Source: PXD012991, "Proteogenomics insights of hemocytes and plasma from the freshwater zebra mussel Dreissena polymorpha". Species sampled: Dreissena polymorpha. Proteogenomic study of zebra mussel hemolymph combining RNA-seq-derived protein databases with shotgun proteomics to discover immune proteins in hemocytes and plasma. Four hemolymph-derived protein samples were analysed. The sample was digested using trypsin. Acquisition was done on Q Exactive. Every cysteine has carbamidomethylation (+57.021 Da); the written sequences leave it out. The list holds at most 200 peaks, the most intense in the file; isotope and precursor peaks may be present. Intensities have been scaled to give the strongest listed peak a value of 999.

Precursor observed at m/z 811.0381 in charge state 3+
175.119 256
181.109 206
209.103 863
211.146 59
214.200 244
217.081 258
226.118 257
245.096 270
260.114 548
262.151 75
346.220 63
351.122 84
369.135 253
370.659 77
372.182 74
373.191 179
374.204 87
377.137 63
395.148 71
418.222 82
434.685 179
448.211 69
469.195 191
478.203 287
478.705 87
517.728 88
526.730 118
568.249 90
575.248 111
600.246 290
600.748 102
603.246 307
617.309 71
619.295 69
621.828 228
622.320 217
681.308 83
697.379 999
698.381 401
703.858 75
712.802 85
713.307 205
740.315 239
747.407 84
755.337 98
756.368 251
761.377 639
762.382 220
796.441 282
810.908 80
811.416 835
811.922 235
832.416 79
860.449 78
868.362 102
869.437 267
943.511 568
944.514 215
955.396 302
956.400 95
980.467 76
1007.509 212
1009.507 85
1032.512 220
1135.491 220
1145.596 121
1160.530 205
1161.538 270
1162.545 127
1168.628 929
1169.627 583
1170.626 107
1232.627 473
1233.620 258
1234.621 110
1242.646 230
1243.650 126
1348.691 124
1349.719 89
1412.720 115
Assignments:
ion	m/z
y1	175.119
a2	181.109
b2	209.103
b3-H2O	351.122
b3	369.135
b6^2+	370.659
internal PQF	373.191
internal CPH	395.148
y3	418.222
b7^2+	434.685
b8-H2O^2+	469.195
b8^2+	478.203
b8^2+ isotope	478.705
b9-H2O^2+	517.728
b9^2+	526.730
a5	575.248
b10^2+	600.246
b10^2+ isotope	600.748
b5	603.246
y6-CH4SO	697.379
y6-CH4SO isotope	698.381
b12^2+	712.802
b6	740.315
y6	761.377
y6 isotope	762.382
y7	860.449
b7	868.362
y8-CH4SO	943.511
y8-CH4SO isotope	944.514
b8	955.396
b8 isotope	956.400
y8	1007.509
b10-CH4SO	1135.491
y10-CH4SO	1168.628
y10-CH4SO isotope	1169.627
y10-CH4SO 2nd isotope	1170.626
y10	1232.627
y12-CH4SO	1412.720
Top candidate: HACPHHQSPM(ox)PQFVPM(ox)VWGR [confident]
Chemical formula: C107H155N33O27S3
Calculated monoisotopic mass: 2430.0932 Da
Precursor mass error: -0.3 ppm
Intensity explained: 59%
Backbone bonds with an ion: 13 of 19
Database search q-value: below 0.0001
From protein: Asl1-like glycosyl hydrolase catalytic domain-containing protein (DPMN_048443, A0A9D4DA12)
Location: 57-76
Organism: Dreissena polymorpha
Order taken from the database: H1-A2, P4-H5, P11-Q12, P15-V17, W18-G19